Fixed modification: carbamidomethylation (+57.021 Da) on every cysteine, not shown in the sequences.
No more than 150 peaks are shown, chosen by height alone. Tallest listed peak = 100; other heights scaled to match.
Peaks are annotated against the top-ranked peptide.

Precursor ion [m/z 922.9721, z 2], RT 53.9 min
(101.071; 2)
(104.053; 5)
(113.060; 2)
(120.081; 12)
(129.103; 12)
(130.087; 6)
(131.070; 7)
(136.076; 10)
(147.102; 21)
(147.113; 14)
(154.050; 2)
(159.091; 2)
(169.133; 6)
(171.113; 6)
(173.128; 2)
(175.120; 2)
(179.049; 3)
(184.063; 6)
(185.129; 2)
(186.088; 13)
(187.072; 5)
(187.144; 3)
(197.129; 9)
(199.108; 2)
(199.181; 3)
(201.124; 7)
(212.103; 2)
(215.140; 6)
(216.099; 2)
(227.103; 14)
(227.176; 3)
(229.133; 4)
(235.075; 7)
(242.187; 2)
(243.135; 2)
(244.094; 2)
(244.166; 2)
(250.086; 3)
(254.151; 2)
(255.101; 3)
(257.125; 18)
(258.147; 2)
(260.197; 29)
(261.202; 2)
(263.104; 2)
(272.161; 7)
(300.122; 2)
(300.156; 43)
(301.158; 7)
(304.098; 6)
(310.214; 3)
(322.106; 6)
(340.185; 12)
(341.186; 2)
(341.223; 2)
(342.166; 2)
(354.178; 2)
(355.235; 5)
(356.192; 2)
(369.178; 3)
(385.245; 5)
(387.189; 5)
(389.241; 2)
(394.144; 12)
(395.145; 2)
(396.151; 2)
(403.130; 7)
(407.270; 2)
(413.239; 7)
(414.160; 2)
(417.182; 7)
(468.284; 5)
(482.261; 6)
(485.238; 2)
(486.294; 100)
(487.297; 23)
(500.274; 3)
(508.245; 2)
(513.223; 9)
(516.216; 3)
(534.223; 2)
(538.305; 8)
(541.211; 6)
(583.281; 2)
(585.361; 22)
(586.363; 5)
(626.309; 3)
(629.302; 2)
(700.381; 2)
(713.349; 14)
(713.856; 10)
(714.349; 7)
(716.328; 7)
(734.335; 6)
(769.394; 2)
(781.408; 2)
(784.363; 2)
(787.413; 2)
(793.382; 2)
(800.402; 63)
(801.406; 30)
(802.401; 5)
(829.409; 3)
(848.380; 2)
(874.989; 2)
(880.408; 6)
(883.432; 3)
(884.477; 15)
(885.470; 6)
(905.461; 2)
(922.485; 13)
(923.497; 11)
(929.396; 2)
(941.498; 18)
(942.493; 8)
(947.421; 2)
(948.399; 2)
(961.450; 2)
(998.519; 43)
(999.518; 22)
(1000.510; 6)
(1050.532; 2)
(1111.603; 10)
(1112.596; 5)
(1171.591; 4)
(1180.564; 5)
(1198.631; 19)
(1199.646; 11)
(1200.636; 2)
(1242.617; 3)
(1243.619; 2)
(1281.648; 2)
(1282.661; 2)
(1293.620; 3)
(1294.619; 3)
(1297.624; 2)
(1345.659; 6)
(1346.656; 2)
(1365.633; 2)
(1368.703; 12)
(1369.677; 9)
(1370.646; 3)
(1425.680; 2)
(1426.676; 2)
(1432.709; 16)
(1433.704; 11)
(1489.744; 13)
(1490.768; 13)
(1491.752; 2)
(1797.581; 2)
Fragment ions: y1 +K at 147.113, y2 +L at 260.197, y3 +E at 389.241, y4 +P at 486.294, y5 +V at 585.361, y6 +D at 700.381, y7 +S at 787.413, y8 +P at 884.477, y9 +G at 941.498, y10 +G at 998.519, y11 +L at 1111.603, y12 +S at 1198.631, y13 +M[+15.9949] at 1345.659, y14 +S at 1432.709, b2 +AD at 187.072, b3 +I at 300.156, b4 +I at 413.239, b5 +S at 500.274, b7 +M[+15.9949]S at 734.335, y1-H2O at 129.103, y1-NH3 at 130.087, y2-H2O at 242.187, y4-H2O at 468.284, y14-CH4SO at 1368.703, b5-H2O at 482.261, b6-H2O at 629.302, b7-H2O at 716.328, b8-H2O at 829.409, a3 at 272.161, a4 at 385.245, int(VP-CO) at 169.133, int(LG) at 171.113, int(IS-CO) at 173.128, int(VP) at 197.129, int(PE-CO) at 199.108, int(II-CO) at 199.181, int(IS) at 201.124, int(GGP) at 212.103, int(EL-CO) at 215.140, int(PE) at 227.103, int(II) at 227.176, int(SM[+15.9949]) at 235.075, int(EL) at 243.135, int(SLG) at 258.147, int(SM[+15.9949]S-H2O) at 304.098, int(SM[+15.9949]S) at 322.106, int(PEL) at 340.185, immonium M at 104.053, y2 isotope at 261.202, b3 isotope at 301.158, int(PEL) isotope at 341.186, y4 isotope at 487.297, y5 isotope at 586.363, y10 isotope at 999.518, y13 isotope at 1346.656, y14 isotope at 1433.704
Possible sequences: {"ADIISM[+15.9949]SLGGPSDVPELK": "99%"}
Mods: oxidation on M6 | Elemental formula: C79H133N19O29S | Monoisotopic mass: 1843.9237 Da | Error: +3.2 ppm | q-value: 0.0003 | Observed mass: 1843.930 Da | Order not fixed by the main ion series: A1-D2

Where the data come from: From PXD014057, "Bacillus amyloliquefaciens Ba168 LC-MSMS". The sample was prepared from Bacillus amyloliquefaciens. Sample details: strain: Ba168 (CGMCC 6462); material: culture supernatant proteins; medium: inorganic nitrogen medium (glucose, ammonium sulfate); time: 72 h; extract: ammonium sulfate precipitate, tryptic digest. Protein cleavage by trypsin. Instrument: Q Exactive.